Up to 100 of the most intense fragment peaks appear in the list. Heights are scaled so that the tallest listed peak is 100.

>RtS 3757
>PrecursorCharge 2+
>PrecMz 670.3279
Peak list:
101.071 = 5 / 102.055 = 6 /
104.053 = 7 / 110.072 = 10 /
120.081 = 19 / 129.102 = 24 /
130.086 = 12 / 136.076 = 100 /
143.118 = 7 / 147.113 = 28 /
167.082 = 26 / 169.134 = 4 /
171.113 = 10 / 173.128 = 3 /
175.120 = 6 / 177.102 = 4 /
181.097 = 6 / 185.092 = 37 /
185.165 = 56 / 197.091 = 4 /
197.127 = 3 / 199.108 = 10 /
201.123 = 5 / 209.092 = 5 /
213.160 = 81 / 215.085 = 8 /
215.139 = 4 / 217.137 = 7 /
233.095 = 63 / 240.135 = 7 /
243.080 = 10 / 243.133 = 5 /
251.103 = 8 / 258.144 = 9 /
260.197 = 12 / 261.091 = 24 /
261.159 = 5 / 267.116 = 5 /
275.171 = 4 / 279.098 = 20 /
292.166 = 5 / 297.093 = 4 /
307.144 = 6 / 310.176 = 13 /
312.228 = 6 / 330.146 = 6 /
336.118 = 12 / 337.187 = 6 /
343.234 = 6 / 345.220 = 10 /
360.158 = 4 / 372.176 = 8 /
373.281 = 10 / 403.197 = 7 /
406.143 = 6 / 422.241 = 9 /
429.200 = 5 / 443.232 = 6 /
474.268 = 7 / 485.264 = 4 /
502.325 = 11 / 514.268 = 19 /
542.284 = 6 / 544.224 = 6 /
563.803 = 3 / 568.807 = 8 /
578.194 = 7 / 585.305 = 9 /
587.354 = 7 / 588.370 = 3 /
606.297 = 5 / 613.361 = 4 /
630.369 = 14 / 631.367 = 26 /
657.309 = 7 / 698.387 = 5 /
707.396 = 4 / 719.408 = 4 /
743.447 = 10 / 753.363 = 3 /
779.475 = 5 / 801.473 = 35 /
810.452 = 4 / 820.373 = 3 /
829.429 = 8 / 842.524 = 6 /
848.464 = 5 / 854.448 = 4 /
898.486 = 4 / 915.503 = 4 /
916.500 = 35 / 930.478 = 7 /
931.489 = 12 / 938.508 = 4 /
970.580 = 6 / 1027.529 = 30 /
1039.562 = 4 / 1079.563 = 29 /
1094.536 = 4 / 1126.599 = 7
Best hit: EMYDGIQ(deam)ELIK, 99%
Mods: deamidation on Q7
Calculated mass: 1338.6377 Da
Explained intensity: 41%
Protein match: arginine kinase (PSYICH_LOCUS4145, A0A9P0CNS8)
Organism: Psylliodes chrysocephalus
Neutral mass: 1338.641 Da
Assignments: 147.113 y1 +K; 260.197 y2 +I; 373.281 y3 +L; 502.325 y4 +E; 631.367 y5 +Q(deam); 801.473 y7 +GI; 916.500 y8 +D; 1079.563 y9 +Y; 261.091 b2 +EM; 129.102 y1-H2O; 130.086 y1-NH3; 613.361 y5-H2O; 898.486 y8-H2O; 243.080 b2-H2O; 406.143 b3-H2O; 578.194 b5-H2O; 102.055 a1; 233.095 a2; 336.118 internal-YDG; 372.176 internal-IQ(deam)E; 429.200 internal-GIQ(deam)E; 485.264 internal-IQ(deam)EL; 104.053 immonium M; 136.076 immonium Y

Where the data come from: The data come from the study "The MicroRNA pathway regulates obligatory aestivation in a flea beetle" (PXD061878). Source organism: Psylliodes chrysocephalus. Conditions of this sample: material: whole body, adult females (pool of 4). The proteins were cleaved with trypsin. Fragmentation: HCD; instrument: Q Exactive.